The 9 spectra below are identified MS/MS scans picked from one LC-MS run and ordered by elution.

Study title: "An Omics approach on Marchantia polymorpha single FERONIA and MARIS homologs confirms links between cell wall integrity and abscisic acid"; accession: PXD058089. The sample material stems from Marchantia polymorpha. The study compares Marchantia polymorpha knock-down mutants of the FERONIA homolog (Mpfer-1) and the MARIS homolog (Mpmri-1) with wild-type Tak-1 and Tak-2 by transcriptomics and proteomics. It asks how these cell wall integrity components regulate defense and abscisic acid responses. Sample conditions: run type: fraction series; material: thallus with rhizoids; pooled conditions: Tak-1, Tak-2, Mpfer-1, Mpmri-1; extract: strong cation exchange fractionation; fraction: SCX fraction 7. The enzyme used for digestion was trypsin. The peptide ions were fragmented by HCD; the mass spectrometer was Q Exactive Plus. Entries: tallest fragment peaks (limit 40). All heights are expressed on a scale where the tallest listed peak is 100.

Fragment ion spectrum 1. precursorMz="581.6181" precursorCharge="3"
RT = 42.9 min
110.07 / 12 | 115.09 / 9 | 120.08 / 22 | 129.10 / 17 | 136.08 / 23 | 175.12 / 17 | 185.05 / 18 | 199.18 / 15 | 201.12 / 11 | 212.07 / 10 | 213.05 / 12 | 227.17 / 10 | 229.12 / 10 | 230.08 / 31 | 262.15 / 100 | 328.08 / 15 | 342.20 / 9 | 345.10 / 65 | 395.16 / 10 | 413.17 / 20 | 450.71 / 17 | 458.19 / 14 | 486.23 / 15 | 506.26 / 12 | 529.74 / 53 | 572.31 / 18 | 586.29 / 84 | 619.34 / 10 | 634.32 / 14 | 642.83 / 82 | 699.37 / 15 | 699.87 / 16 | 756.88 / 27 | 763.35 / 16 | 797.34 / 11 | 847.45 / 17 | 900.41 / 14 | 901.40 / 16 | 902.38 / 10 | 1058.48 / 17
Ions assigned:
110.07  imm(H)
175.12  y1
199.18  int(LL-CO)
201.12  int(LS)
212.07  b2-H2O
213.05  b2-NH3
227.17  int(LL)
229.12  int(DL)
230.08  b2
262.15  y2
328.08  b3-NH3
342.20  int(DLL)
345.10  b3
450.71  y7^2
458.19  b4
486.23  y8^2
529.74  y9^2
586.29  y10^2
634.32  y5
642.83  y11^2
699.37  y12^2
699.87  y12^2 13C
756.88  y13^2
763.35  y6
900.41  y7
1058.48  y9
Plausible peptides: {"DNDLLLSAHEKEDSR selected as M+1": "99%"}
Formula: C71H116N22O29; Theoretical neutral mass: 1740.8279 Da; Bond coverage: 11 of 14

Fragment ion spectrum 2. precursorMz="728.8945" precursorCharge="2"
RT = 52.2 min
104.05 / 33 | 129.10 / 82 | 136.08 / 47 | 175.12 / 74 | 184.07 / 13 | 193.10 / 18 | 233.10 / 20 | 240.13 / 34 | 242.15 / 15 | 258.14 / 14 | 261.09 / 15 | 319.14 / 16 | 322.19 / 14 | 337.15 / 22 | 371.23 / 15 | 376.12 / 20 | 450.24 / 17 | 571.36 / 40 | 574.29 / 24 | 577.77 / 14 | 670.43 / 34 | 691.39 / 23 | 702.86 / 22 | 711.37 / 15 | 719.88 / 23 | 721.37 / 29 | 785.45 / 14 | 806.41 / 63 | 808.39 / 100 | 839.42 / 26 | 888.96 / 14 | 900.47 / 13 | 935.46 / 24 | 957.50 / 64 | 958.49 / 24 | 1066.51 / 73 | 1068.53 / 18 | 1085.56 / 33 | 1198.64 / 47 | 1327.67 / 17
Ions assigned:
175.12  y1
240.13  b2-H2O
258.14  b2
371.23  b3
571.36  y5
670.43  y6
719.88  precursor-NH3^2
785.45  y7
900.47  y8
957.50  y9
1068.53  y10-NH3
1085.56  y10
1198.64  y11
1327.67  y12
Plausible peptides: {"KELQGDDVPSIVR selected as M+1": "99%"}
Formula: C62H106N18O22; Theoretical neutral mass: 1454.7729 Da; Bond coverage: 9 of 12

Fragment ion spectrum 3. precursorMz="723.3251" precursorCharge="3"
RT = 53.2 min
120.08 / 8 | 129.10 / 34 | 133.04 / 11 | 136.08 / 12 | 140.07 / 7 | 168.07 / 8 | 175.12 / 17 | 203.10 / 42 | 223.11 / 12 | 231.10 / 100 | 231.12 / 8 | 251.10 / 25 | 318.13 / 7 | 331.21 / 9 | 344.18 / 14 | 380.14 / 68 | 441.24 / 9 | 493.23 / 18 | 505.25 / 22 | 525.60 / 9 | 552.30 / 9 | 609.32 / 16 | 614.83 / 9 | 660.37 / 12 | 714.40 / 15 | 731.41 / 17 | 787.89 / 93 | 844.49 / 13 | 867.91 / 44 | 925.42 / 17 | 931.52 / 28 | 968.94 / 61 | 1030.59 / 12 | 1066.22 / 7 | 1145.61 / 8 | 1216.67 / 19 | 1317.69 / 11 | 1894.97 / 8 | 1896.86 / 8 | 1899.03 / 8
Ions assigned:
133.04  imm(C(cam))
136.08  imm(Y)
175.12  y1
203.10  a2
231.10  b2
318.13  b3
331.21  y3
552.30  y10^2
609.32  y11^2
787.89  y14^2
867.91  y15^2
925.42  y16^2
968.94  y17^2
Plausible peptides: {"TESDC(+57.02)PMENGYARPVEGVR selected as M+1": "90%"}
Formula: C88H139N27O33S2; Theoretical neutral mass: 2165.9470 Da; Bond coverage: 8 of 18; Species: Marchantia polymorpha

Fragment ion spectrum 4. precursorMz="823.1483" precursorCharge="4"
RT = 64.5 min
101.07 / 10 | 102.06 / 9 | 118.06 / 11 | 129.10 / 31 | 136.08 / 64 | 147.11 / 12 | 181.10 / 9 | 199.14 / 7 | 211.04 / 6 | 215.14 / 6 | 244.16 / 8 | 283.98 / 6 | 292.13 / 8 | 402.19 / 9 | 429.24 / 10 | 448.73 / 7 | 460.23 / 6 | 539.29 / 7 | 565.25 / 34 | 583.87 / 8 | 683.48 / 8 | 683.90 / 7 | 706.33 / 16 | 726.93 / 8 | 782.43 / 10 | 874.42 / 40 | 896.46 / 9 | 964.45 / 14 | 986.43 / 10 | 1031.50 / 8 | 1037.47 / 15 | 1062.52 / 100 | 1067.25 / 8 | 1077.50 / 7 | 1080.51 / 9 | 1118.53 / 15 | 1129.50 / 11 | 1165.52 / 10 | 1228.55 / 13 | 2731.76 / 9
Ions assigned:
101.07  imm(Q)
102.06  imm(E)
129.10  y1-H2O
136.08  imm(Y)
147.11  y1
292.13  int(YQ)
402.19  b8^2
429.24  y4
565.25  y10^2
706.33  b7
874.42  b9
964.45  y17^2
1037.47  b10
1062.52  y19^2
1129.50  y10
1228.55  y11
Plausible peptides: {"KSSQSSTPAYQPVTMRPVDVPEETDEGPQK selected as M+1": "90%"}
Formula: C139H222N38O52S; Theoretical neutral mass: 3287.5616 Da; Bond coverage: 10 of 29

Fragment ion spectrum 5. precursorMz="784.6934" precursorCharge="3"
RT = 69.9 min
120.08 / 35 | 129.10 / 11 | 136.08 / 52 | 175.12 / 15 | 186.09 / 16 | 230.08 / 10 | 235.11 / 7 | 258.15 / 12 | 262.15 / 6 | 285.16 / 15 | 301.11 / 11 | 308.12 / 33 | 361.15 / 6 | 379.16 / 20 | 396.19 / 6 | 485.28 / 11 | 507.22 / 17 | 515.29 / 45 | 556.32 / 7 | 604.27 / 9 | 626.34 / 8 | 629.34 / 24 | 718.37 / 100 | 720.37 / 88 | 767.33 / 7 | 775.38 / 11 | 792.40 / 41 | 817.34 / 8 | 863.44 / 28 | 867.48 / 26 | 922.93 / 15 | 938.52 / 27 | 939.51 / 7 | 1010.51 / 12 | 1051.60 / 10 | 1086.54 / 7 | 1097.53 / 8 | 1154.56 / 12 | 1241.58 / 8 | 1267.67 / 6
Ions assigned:
120.08  imm(F)
136.08  imm(Y)
175.12  y1
235.11  int(YA)
258.15  y5^2
262.15  y2
308.12  b3
361.15  b4-H2O
379.16  b4
507.22  b5
515.29  y5
604.27  b6
629.34  y6
792.40  y7
863.44  y8
922.93  y18^2
1010.51  y9
1097.53  y10
1154.56  y11
Plausible peptides: {"SGYAQPGGYTQSGSFAYNPGVSR selected as M+1": "99%"}
Formula: C103H147N29O35; Theoretical neutral mass: 2350.0614 Da; Bond coverage: 13 of 22

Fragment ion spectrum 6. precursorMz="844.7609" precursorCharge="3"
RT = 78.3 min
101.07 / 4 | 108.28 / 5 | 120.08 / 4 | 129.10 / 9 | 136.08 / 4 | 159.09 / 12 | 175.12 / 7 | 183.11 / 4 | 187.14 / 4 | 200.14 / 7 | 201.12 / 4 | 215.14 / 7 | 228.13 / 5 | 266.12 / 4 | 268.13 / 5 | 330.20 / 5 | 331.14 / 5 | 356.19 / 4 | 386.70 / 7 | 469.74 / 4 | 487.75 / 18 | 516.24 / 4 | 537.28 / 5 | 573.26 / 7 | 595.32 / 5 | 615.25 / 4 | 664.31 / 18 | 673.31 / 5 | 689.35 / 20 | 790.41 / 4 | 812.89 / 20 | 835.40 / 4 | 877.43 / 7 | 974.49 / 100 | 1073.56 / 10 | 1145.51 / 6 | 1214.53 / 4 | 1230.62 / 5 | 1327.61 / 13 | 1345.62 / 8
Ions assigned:
159.09  imm(W)
175.12  y1
183.11  int(LS-H2O)
187.14  a2
201.12  int(LS)
215.14  b2
386.70  y8-H2O^2
487.75  y10^2
516.24  b4
537.28  y11^2
573.26  b10^2
664.31  b12-H2O^2
673.31  b12^2
689.35  y7
790.41  y8
877.43  y9
974.49  y10
1073.56  y11
1145.51  b10
1327.61  b12-H2O
1345.62  b12
Plausible peptides: {"ITDWKPSDSDLSIVPSTPSGSSVR selected as M+1": "90%"}
Formula: C109H175N29O40; Theoretical neutral mass: 2530.2551 Da; Bond coverage: 10 of 23

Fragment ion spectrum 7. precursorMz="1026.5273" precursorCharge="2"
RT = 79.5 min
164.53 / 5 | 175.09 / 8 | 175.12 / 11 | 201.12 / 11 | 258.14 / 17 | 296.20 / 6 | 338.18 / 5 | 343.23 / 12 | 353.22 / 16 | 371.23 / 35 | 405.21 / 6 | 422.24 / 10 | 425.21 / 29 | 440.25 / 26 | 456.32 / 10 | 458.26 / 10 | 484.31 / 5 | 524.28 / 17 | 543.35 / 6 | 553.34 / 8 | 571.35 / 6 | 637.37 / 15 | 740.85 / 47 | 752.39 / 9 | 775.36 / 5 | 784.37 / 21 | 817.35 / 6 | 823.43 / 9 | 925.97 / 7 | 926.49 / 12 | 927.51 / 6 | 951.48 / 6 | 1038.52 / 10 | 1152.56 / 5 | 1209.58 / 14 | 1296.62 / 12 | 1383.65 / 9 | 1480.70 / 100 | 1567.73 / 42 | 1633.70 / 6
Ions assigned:
175.12  y1
201.12  b2
258.14  int(SLG)
296.20  b3-H2O
338.18  y2
343.23  a4
353.22  b4-H2O
371.23  b4
425.21  y3
456.32  a5
484.31  b5
524.28  y4
543.35  a6
553.34  b6-H2O
571.35  b6
637.37  y5
740.85  y14^2
752.39  y6
775.36  y15-H2O^2
784.37  y15^2
823.43  y7
925.97  y18^2
951.48  y8
1038.52  y9
1152.56  y10
1209.58  y11
1296.62  y12
1383.65  y13
1480.70  y14
1567.73  y15
Plausible peptides: {"ISLGLSPSSGNSQADIVSYR selected as M+1": "99%"}
Formula: C87H143N25O32; Theoretical neutral mass: 2050.0331 Da; Bond coverage: 17 of 19; Species: Marchantia polymorpha

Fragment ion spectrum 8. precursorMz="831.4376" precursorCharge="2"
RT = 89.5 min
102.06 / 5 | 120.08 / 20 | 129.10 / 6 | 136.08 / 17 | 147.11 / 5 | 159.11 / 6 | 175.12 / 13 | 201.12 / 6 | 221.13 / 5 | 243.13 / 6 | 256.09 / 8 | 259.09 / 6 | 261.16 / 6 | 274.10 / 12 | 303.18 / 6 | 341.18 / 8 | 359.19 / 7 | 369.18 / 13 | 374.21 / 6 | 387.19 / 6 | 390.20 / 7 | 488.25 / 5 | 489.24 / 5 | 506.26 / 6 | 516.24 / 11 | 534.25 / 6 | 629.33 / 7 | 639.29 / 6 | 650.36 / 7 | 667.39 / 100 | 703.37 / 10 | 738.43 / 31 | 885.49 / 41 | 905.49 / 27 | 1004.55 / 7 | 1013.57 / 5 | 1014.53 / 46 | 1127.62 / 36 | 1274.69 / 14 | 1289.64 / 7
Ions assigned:
102.06  a1
120.08  imm(F)
175.12  y1
201.12  int(SL)
243.13  int(LE)
256.09  b3-H2O
261.16  int(LF)
274.10  b3
303.18  y2
359.19  a4
369.18  b4-H2O
374.21  y3
387.19  b4
390.20  int(FLE)
506.26  a5
516.24  b5-H2O
534.25  b5
629.33  b6-H2O
650.36  y6-NH3
667.39  y6
738.43  y7
885.49  y8
1014.53  y9
1127.62  y10
1274.69  y11
Plausible peptides: {"EGSLFLEFAPPVAQR selected as M+1": "99%"}
Formula: C77H117N19O22; Theoretical neutral mass: 1659.8621 Da; Bond coverage: 10 of 14

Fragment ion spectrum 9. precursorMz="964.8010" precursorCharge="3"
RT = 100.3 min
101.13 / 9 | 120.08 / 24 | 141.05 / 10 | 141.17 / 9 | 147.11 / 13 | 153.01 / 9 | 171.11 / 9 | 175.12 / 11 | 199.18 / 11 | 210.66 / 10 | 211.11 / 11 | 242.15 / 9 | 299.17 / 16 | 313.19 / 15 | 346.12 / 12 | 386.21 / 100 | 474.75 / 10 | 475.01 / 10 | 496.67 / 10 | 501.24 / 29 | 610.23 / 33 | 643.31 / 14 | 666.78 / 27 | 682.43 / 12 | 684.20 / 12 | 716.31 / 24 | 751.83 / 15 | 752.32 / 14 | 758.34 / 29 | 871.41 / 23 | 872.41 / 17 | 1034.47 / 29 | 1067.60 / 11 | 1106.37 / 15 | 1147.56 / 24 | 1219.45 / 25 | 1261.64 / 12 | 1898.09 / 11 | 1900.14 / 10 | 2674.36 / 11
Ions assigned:
171.11  int(AV)
175.12  y1
242.15  int(QL)
299.17  int(ANL)
313.19  int(AQL)
346.12  b4
386.21  y3
501.24  y4
643.31  y6
758.34  y7
871.41  y8
1034.47  y9
1106.37  b11
1147.56  y10
1219.45  b12
Plausible peptides: {"C(+57.02)GGAVDDDMANLIVAQLLYLDAADPNR selected as M+2": "90%"}
Formula: C122H196N34O43S2; Theoretical neutral mass: 2889.3637 Da; Bond coverage: 11 of 26; Species: Marchantia polymorpha